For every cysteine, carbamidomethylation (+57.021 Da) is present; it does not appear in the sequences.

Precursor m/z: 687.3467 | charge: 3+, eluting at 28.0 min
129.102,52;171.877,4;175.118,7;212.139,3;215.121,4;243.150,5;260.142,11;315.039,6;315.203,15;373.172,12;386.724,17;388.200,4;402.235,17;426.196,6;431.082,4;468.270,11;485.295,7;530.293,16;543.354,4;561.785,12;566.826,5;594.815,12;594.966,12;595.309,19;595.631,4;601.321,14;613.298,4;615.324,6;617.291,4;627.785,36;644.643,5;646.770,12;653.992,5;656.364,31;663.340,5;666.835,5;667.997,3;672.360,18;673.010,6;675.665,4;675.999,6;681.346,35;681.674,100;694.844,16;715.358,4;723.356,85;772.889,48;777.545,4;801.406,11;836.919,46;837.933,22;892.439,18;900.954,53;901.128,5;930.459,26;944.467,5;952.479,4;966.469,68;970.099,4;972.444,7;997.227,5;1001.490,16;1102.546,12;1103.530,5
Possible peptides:
#1 KMQQVGGNSQTESSLPGRR | high, 99%
Mods: none
Calculated mass: 2059.0229 Da
Precursor mass error: -2.2 ppm
Share of listed intensity explained: 52%
Protein: C-Jun-amino-terminal kinase-interacting protein 3 (MAPK8IP3, Q9UPT6)
Order taken from the database: G7-E12, S13-L15, P16-R18
Assigned peaks:
129.102,52 <unassigned>;171.877,4 <unassigned>;175.118,7 <y1>;212.139,3 <unassigned>;215.121,4 <unassigned>;243.150,5 <y4^2>;260.142,11 <b2>;315.039,6 <unassigned>;315.203,15 <unassigned>;373.172,12 <unassigned>;386.724,17 <y7^2>;388.200,4 <b3>;402.235,17 <unassigned>;426.196,6 <unassigned>;431.082,4 <unassigned>;468.270,11 <y4-17>;485.295,7 <y4>;530.293,16 <unassigned>;543.354,4 <unassigned>;561.785,12 <unassigned>;566.826,5 <unassigned>;594.815,12 <unassigned>;594.966,12 <unassigned>;595.309,19 <unassigned>;595.631,4 <unassigned>;601.321,14 <unassigned>;613.298,4 <unassigned>;615.324,6 <b5>;617.291,4 <unassigned>;627.785,36 <unassigned>;644.643,5 <y18^3>;646.770,12 <unassigned>;653.992,5 <unassigned>;656.364,31 <unassigned>;663.340,5 <unassigned>;666.835,5 <unassigned>;667.997,3 <unassigned>;672.360,18 <unassigned>;673.010,6 <unassigned>;675.665,4 <unassigned>;675.999,6 <unassigned>;681.346,35 <p-18^3>;681.674,100 <p-17^3>;694.844,16 <y13^2>;715.358,4 <unassigned>;723.356,85 <y14^2>;772.889,48 <y15^2>;777.545,4 <unassigned>;801.406,11 <unassigned>;836.919,46 <y16^2>;837.933,22 <unassigned>;892.439,18 <y17-17^2>;900.954,53 <y17^2>;901.128,5 <unassigned>;930.459,26 <unassigned>;944.467,5 <unassigned>;952.479,4 <unassigned>;966.469,68 <y18^2>;970.099,4 <unassigned>;972.444,7 <unassigned>;997.227,5 <unassigned>;1001.490,16 <unassigned>;1102.546,12 <unassigned>;1103.530,5 <unassigned>

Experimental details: Species sampled: Homo sapiens. How were the ions fragmented? By HCD.